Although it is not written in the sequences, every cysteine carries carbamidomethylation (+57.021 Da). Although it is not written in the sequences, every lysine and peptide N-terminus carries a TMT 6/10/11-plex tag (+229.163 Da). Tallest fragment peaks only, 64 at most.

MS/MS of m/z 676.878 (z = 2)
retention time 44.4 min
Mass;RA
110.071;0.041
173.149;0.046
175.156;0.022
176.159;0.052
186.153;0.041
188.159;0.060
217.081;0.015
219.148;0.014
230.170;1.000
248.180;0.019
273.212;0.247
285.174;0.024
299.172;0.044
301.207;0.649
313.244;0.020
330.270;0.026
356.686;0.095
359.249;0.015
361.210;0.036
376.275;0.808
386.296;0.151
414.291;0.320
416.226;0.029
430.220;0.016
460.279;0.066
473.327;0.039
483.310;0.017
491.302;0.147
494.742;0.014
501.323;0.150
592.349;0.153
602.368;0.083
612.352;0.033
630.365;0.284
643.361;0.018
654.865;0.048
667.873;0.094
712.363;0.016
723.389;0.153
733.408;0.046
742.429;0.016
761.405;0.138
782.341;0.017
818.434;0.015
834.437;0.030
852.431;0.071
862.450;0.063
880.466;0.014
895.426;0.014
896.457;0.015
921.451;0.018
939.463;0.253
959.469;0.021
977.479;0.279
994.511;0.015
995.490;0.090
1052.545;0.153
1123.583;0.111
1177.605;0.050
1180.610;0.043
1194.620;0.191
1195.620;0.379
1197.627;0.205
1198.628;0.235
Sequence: AISEMTDK, 0.99
Modified residues: only the fixed ones
Formula: C52[13C]8H103N11[15N]2O19S
Calculated monoisotopic mass: 1351.7423 Da
Matched intensity: 71%
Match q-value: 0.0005
Residues the ladder does not order: none
Annotation:
internal SE 217.081
tag ion 230.170
a1 273.212
b1 301.207
y1-NH3 359.249
y1 376.275
a2 386.296
b2 414.291
a3 473.327
b3-H2O 483.310
y2 491.302
b3 501.323
y3 592.349
a4 602.368
b4-H2O 612.352
b4 630.365
prec-H2O++ 667.873
y4 723.389
a5 733.408
b5 761.405
y5 852.431
b6 862.450
y6-H2O 921.451
y6 939.463
b7-H2O 959.469
b7 977.479
y7 1052.545

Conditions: The study's record names Homo sapiens and Mus musculus. Conditions of this sample: method: TMT isobaric labelling, high pH reversed-phase fractionation, nanoLC-MS/MS DDA; fraction: fraction 11. Protease: trypsin. Fragmented using HCD.